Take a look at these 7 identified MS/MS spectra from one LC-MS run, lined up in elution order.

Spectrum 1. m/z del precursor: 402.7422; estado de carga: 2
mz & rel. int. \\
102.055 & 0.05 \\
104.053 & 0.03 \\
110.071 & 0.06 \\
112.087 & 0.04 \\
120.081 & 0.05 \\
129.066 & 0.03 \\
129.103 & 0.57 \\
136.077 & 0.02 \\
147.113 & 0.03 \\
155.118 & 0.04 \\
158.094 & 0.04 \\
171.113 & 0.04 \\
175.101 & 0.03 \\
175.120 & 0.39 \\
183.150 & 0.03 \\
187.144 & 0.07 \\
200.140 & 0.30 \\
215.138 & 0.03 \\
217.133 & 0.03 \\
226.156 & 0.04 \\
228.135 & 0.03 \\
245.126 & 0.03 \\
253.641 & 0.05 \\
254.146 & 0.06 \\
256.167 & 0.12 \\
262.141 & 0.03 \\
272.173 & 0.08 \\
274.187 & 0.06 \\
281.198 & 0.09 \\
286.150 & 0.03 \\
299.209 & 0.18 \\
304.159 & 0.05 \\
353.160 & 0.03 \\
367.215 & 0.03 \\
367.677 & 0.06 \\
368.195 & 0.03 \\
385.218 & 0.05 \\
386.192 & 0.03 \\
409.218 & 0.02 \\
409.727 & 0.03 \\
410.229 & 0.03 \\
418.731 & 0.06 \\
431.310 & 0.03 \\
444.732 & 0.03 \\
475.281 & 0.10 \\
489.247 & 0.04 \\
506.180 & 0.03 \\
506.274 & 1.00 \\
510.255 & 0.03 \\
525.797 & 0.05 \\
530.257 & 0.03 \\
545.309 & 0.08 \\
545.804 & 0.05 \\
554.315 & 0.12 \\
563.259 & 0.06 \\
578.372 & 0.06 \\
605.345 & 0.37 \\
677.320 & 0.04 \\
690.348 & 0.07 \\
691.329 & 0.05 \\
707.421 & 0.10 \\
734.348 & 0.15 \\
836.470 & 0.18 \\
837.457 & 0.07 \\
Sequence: AKVPFSR (0.99)
Modified residues: none | Theoretical neutral mass: 803.4654 Da | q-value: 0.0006 | Taxon: Acididesulfobacillus acetoxydans
Marked peaks:
mz,ion
112.087,Imm-R-NH3
120.081,Imm-F
158.094,y_1-NH3
175.120,y_1
200.140,b_2
245.126,y_2-NH3
253.641,y_4²⁺
281.198,b_3-H2O
299.209,b_3
409.218,y_3
489.247,y_4-NH3
506.274,y_4
605.345,y_5

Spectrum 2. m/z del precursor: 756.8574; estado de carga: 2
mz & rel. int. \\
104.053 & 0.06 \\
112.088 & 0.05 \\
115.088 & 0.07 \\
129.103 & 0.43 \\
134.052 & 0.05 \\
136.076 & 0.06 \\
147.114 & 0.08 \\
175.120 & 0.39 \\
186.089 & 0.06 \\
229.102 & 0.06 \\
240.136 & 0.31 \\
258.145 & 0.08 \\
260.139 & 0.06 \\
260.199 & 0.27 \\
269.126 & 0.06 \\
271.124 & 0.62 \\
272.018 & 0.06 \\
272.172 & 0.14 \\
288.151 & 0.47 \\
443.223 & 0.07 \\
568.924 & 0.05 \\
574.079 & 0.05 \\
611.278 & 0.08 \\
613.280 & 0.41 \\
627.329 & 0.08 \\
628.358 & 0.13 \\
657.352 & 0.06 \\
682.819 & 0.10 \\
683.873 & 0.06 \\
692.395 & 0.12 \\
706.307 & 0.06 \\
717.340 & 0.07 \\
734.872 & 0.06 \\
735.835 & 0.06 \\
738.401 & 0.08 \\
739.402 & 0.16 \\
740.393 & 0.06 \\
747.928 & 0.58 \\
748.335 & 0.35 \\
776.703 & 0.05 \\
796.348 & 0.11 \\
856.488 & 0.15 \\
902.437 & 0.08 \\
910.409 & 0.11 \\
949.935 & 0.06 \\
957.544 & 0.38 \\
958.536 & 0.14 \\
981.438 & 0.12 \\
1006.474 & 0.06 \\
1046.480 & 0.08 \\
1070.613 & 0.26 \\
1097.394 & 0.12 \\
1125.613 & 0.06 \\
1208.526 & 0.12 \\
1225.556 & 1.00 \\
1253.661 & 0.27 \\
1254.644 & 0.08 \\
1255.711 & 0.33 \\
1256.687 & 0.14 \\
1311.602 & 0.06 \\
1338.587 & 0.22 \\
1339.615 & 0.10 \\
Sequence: MRPFANGQGSYER (0.99)
Modified residues: none | Theoretical neutral mass: 1511.6939 Da | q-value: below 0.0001 | Taxon: Acididesulfobacillus acetoxydans
Marked peaks:
mz,ion
104.053,Imm-M
112.088,Imm-R-NH3
136.076,Imm-Y
175.120,y_1
186.089,AN internal
271.124,b_2-NH3
288.151,b_2
611.278,y_5
613.280,y_11²⁺
682.819,y_12-NH3²⁺
717.340,b_6
748.335,precursor-NH3²⁺
796.348,y_7
902.437,b_8
910.409,y_8
981.438,y_9
1046.480,b_10
1208.526,y_11-NH3
1225.556,y_11
1338.587,b_12
Likely also present: EKGQLTVPREDLK (2+, m/z 756.93): y_1 147.114, b_2 258.145, y_2 260.199, b_4 443.223, b_6 657.352, y_7 856.488, y_9 1070.613

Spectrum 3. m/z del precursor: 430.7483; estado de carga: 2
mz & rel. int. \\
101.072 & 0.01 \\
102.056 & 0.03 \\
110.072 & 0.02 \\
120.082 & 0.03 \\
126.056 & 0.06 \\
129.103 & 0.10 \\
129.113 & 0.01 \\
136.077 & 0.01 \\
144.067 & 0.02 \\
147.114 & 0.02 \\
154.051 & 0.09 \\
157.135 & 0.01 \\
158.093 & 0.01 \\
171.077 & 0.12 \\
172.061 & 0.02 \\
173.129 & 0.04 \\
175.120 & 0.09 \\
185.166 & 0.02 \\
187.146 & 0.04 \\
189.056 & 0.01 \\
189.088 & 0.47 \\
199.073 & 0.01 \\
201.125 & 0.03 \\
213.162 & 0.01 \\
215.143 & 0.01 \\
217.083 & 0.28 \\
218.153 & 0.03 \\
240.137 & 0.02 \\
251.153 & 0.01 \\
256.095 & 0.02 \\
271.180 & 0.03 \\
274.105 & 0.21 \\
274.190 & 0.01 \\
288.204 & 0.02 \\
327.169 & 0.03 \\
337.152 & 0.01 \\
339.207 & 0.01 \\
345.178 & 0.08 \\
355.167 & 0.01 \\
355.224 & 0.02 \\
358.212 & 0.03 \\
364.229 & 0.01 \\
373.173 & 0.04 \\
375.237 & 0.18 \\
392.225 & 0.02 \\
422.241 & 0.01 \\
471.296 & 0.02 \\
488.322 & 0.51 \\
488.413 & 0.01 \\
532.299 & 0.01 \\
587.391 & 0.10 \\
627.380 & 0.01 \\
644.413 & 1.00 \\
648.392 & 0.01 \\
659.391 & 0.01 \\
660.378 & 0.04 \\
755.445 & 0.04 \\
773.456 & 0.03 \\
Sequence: SEGVISLR (0.99)
Modified residues: none | Theoretical neutral mass: 859.4763 Da | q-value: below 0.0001 | Taxon: Acididesulfobacillus acetoxydans
Marked peaks:
mz,ion
102.056,Imm-E
129.113,Imm-R
158.093,y_1-NH3
173.129,IS-CO internal
175.120,y_1
185.166,VI-CO internal
189.088,a_2
199.073,b_2-H2O
201.125,IS internal
213.162,VI internal
217.083,b_2
256.095,b_3-H2O
271.180,y_2-NH3
274.105,b_3
288.204,y_2
345.178,a_4
355.167,b_4-H2O
358.212,y_3-NH3
373.173,b_4
375.237,y_3
471.296,y_4-NH3
488.322,y_4
587.391,y_5
627.380,y_6-NH3
644.413,y_6
755.445,y_7-H2O
773.456,y_7

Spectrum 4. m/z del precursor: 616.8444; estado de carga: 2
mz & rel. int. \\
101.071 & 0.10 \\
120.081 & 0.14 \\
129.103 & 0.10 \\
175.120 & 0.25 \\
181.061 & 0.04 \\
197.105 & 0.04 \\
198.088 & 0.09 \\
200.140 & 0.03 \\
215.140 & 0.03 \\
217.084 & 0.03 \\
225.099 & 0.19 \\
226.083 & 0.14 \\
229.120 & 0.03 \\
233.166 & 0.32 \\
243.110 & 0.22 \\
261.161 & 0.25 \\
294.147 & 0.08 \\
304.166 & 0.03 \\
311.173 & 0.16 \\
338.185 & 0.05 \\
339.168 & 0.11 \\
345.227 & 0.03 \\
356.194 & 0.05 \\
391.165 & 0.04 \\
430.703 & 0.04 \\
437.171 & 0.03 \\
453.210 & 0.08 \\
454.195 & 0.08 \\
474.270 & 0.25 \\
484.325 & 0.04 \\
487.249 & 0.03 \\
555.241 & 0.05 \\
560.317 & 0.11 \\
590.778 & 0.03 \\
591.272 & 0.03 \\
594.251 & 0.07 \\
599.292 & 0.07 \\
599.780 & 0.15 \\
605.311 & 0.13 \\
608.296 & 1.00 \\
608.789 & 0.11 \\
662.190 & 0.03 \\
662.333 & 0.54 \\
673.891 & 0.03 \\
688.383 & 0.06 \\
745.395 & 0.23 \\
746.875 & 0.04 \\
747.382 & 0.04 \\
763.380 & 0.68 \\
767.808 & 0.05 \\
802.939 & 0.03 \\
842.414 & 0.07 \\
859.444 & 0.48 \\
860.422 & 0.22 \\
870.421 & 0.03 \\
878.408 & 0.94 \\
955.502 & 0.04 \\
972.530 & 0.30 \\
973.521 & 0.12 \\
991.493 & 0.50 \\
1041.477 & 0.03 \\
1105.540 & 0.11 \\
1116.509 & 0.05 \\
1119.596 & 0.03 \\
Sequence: LFINGQSQAVR (0.99)
Modified residues: none | Theoretical neutral mass: 1231.6673 Da | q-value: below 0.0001 | Taxon: Acididesulfobacillus acetoxydans
Marked peaks:
mz,ion
101.071,Imm-Q
120.081,Imm-F
175.120,y_1
233.166,a_2
261.161,b_2
345.227,y_3
560.317,y_5
688.383,y_6
745.395,y_7
842.414,y_8-NH3
859.444,y_8
955.502,y_9-NH3
972.530,y_9
1119.596,y_10

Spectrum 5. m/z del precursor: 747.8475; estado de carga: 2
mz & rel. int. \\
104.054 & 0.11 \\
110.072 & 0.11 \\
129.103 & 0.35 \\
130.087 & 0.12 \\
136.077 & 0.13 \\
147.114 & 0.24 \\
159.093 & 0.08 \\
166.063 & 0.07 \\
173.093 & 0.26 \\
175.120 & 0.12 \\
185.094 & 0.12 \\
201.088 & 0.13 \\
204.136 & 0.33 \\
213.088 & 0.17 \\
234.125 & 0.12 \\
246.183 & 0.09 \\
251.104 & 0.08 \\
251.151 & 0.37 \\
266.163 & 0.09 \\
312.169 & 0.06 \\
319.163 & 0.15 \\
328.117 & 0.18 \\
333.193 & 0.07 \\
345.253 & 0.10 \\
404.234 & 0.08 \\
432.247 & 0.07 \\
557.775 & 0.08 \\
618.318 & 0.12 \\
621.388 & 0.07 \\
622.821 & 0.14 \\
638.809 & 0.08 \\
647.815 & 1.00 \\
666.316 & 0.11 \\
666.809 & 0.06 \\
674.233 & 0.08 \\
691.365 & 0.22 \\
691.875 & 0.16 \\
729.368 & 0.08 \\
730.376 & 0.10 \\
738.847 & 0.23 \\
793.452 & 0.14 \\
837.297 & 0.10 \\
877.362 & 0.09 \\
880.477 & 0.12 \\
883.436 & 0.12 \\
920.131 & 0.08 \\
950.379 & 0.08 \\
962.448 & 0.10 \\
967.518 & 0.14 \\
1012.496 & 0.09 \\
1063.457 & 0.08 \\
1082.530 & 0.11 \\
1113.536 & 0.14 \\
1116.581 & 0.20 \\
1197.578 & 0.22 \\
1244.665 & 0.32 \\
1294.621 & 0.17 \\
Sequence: YSMTEHQWIDGK (0.99)
Modified residues: none | Theoretical neutral mass: 1493.6609 Da | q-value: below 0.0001 | Taxon: Acididesulfobacillus acetoxydans
Marked peaks:
mz,ion
104.054,Imm-M
110.072,Imm-H
129.103,y_1-H2O
130.087,y_1-NH3
136.077,Imm-Y
147.114,y_1
159.093,Imm-W
204.136,y_2
251.104,b_2
319.163,y_3
432.247,y_4
618.318,y_5
666.316,y_11²⁺
729.368,y_6-NH3
738.847,precursor-H2O²⁺
877.362,b_7
883.436,y_7
1012.496,y_8
1063.457,b_8
1113.536,y_9

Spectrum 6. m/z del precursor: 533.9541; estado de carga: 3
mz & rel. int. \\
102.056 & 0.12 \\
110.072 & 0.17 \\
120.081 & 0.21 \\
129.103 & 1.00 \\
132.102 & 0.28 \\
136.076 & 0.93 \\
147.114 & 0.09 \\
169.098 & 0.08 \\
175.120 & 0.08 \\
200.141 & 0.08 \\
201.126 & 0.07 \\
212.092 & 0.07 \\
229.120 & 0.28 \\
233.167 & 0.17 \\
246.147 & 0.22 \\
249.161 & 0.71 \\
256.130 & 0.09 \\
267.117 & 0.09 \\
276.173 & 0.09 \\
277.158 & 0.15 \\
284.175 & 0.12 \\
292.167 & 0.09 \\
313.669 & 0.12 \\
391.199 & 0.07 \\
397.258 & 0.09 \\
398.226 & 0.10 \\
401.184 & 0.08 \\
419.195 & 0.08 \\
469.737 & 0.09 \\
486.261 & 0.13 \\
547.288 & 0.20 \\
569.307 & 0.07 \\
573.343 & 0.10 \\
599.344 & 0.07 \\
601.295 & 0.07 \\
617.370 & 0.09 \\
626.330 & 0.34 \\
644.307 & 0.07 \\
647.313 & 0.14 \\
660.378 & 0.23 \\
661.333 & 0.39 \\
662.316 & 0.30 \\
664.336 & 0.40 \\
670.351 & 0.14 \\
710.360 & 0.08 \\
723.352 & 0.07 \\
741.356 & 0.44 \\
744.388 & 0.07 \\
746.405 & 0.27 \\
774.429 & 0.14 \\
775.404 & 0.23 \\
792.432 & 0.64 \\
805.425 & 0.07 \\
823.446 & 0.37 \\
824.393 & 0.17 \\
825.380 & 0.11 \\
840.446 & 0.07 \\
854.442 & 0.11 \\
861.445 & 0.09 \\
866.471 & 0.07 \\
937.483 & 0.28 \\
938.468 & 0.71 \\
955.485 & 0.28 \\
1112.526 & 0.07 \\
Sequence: LFKVEEIDGGDLHK (0.99)
Modified residues: none | Theoretical neutral mass: 1598.8304 Da | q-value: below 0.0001 | Taxon: Acididesulfobacillus acetoxydans
Marked peaks:
mz,ion
102.056,Imm-E
110.072,Imm-H
120.081,Imm-F
129.103,y_1-H2O
147.114,y_1
233.167,a_2
284.175,y_2
313.669,y_6²⁺
397.258,y_3
486.261,KVEE internal
569.307,y_5
617.370,b_5
626.330,y_6
670.351,y_12²⁺
723.352,y_7-H2O
741.356,y_7
746.405,b_6
854.442,y_8
1112.526,y_10
Likely also present: LYKPASYNL (2+, m/z 534.80): y_1 132.102, y_2 246.147, b_2 277.158, b_5 573.343, b_6 660.378, y_6 664.336, y_7 792.432, b_7 823.446, b_8 937.483

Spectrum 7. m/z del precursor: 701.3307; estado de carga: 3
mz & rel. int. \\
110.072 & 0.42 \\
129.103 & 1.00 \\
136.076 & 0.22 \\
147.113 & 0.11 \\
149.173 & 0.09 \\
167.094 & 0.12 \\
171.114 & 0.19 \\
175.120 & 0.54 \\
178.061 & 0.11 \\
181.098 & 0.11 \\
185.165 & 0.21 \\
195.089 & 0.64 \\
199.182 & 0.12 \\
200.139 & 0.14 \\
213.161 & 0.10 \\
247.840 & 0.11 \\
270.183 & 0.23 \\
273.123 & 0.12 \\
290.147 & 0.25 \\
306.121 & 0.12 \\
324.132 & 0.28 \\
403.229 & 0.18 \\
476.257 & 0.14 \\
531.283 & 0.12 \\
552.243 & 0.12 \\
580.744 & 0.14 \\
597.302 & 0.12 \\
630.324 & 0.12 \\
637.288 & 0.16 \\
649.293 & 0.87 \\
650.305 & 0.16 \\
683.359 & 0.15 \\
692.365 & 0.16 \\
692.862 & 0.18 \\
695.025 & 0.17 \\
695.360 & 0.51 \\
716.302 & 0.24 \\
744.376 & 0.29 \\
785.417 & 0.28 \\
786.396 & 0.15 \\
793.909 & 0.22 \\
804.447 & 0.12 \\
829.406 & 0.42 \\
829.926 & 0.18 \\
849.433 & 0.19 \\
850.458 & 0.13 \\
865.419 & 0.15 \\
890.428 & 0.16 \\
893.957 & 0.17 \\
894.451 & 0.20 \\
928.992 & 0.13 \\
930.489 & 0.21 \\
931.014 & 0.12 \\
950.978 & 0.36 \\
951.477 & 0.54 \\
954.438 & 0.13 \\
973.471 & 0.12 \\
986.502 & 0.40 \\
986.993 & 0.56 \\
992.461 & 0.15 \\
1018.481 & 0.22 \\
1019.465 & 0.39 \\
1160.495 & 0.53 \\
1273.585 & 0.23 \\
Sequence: GHETYQIIGSETHPFDDR (0.99)
Modified residues: none | Theoretical neutral mass: 2100.9501 Da | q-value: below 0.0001 | Taxon: Acididesulfobacillus acetoxydans
Marked peaks:
mz,ion
110.072,Imm-H
136.076,Imm-Y
167.094,a_2
175.120,y_1
195.089,b_2
273.123,y_2-NH3
290.147,y_2
306.121,b_3-H2O
324.132,b_3
552.243,y_4
580.744,y_10²⁺
637.288,y_11²⁺
649.293,y_5
650.305,b_12-NH3²⁺
716.302,b_6
954.438,y_16²⁺
1160.495,y_10
1273.585,y_11

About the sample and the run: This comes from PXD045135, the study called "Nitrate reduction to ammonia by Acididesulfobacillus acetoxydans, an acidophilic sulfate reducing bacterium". The biological material was derived from Acididesulfobacillus acetoxydans. Recorded for this sample: strain: DSM 29876; material: cells; medium: anoxic basal medium with glycerol and yeast extract; time: mid-exponential phase; treatment: nitrate as electron acceptor (20 mM nitrate). The protease used was trypsin. The peptide ions were fragmented by HCD; the mass spectrometer was Orbitrap Exploris 480.